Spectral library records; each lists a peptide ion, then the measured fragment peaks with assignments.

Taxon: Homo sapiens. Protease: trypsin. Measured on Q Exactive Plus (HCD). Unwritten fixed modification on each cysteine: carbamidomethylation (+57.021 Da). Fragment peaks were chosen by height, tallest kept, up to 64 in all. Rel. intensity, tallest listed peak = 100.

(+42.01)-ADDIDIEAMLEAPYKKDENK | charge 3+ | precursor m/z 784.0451
102.055 13 imm E
114.055 73 b1
120.081 35
129.102 33 y1-H2O
136.076 15 imm Y
147.113 36 y1
157.134 28
175.119 30
184.108 33
187.144 27
201.087 14 a2
201.124 68
203.066 38
212.104 22
215.139 15
229.082 65 b2
229.118 55
231.061 90
243.134 22
261.156 24 y2
314.172 21 int(IEA)
316.114 23 a3
344.108 100 b3
344.146 22 int(DDI)
358.161 39 int(DIE)
365.217 24
389.219 18 int(PYK)
393.216 18
405.210 13
411.187 22
429.197 90 a4
441.162 15
445.210 13 int(IEAM)
457.192 31 b4
459.171 24 int(DDID)
505.224 17 y4
560.232 18
614.326 17
615.326 35
633.318 27 y5
648.317 17
715.782 14
726.900 27
727.402 30
761.400 36
768.891 20 y13^2+
833.412 22 y14^2+
875.429 13
889.958 15 y15^2+
945.529 18
947.459 51 y16^2+
1004.500 25 y8-NH3
1021.536 69 y8
1022.526 37
1058.516 14
1059.524 30
1060.517 39
1074.556 21 y9-H2O
1075.553 28 y9-NH3
1092.561 36 y9
1145.608 21
1221.607 41 y10
1334.692 24 y11
1355.717 35
Probability: 0.99

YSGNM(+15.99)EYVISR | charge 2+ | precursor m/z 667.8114
101.071 9
102.055 6 imm E
110.072 26
112.087 12 imm R-NH3
115.087 8
116.071 5
120.081 51
129.103 31
130.086 8
136.076 44 imm Y
143.118 10
147.113 14
158.093 23 y1-NH3
175.119 82 y1
197.129 7
200.139 14
202.118 6
207.113 9
215.139 12
223.108 8 a2
227.103 5
228.134 13
231.097 6
235.107 14
241.081 6
244.165 8
245.125 36 y2-NH3
259.092 37
262.152 17 y2
274.188 5
340.151 6
341.219 9
342.178 6
358.162 5
374.182 7
375.236 9 y3
388.151 12
392.193 44
406.161 12
409.220 79
411.244 6
457.172 5
474.305 6 y4
475.186 8
498.754 5
538.262 47
539.257 8
548.308 6
604.305 6
610.812 9
619.819 8
631.286 7
632.269 10
635.337 25
637.374 9 y5
649.294 100
650.289 54
651.278 9
734.408 9
766.415 10 y6
880.524 9
881.492 6
996.502 11
1060.548 9
Probability: 0.90

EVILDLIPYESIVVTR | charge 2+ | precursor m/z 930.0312
108.005 3
110.072 5
118.176 5
118.280 3
118.288 3
120.081 5
129.103 7
136.075 3 imm Y
137.578 3
175.119 4 y1
186.123 3
199.181 2 int(IL-CO)
201.123 10 a2
211.109 2 b2-H2O
214.118 2
227.175 3 int(IL)
229.118 25 b2
243.135 3
267.710 2
275.339 2
276.167 3 y2
324.191 6 b3-H2O
342.202 33 b3
356.217 3
358.161 4
389.844 2
409.284 2
410.266 3
427.293 4 a4
441.268 3 int(VILD)
453.233 3
455.286 9 b4
457.227 7
471.244 4
552.305 6 b5-H2O
554.486 3
570.316 23 b5
585.329 3
612.536 3
638.374 5
655.404 3 a6
674.419 4 y6
683.400 5 b6
689.352 3 int(PYESIV)
857.047 2
1063.576 100 y9
1066.573 3
1176.661 13 y10
1289.740 5 y11
1404.743 10
1517.825 6
1680.896 3
Probability: 0.99